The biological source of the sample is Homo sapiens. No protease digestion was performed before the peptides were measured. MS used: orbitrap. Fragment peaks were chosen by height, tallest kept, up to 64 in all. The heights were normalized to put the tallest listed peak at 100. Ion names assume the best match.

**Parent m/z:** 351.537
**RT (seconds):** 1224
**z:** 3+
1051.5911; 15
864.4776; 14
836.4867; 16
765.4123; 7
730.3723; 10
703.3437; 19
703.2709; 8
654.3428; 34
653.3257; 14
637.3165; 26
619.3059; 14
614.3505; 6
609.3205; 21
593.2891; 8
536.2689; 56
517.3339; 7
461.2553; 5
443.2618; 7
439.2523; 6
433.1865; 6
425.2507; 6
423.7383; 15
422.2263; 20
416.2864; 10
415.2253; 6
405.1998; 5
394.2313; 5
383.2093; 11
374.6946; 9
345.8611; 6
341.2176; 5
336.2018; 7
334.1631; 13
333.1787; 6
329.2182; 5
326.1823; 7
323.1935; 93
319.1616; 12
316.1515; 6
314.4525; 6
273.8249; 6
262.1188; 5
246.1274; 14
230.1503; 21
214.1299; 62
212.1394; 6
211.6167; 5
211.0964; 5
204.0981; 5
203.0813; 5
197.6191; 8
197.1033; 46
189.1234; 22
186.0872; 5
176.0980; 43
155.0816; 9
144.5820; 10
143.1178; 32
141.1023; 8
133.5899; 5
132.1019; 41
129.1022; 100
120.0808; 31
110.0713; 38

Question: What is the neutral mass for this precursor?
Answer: M = (m/z − 1.00728) × 3 = 1051.589 Da.

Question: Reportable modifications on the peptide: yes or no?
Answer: None to report.

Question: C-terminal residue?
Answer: Leucine or isoleucine, L/I.

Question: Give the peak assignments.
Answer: y1 +L 132.1019 | y2 +G 189.1234 | y4 +KV 416.2864 | y5 +T 517.3339 | b2 +GR 214.1299 | b3^2 +H 176.0980 | b4 +A 422.2263 | b4^2 211.6167 | b5 +N 536.2689 | b6 +T 637.3165 | b6^2 319.1616 | b7 +K 765.4123 | b7^2 383.2093 | b8 +V 864.4776 | b9^2 +G 461.2553 | y6-NH3 614.3505 | b2-NH3 197.1033 | b3-H2O 333.1787 | b3-NH3 334.1631 | b4-NH3 405.1998 | b6-H2O 619.3059 | b7-NH3^2 374.6946 | b8-H2O^2 423.7383 | a3 323.1935 | a4 394.2313 | a6 609.3205 | a8 836.4867 | p-NH3^3 345.8611 | int AN 186.0872 | int TK-H2O 212.1394 | int TK 230.1503 | int TKV 329.2182 | int NTKV 443.2618 | H immonium 110.0713

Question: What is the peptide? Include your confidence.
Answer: GRHANTKVGL [0.99]

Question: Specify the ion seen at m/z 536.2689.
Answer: Peak at m/z 536.2689, assigned b5: the first 5 residues (GRHAN), charge 1+.

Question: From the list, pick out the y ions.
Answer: y1, y2, y4 and y5.

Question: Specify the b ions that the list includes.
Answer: b2, b3, b4, b5, b6, b7, b8 and b9.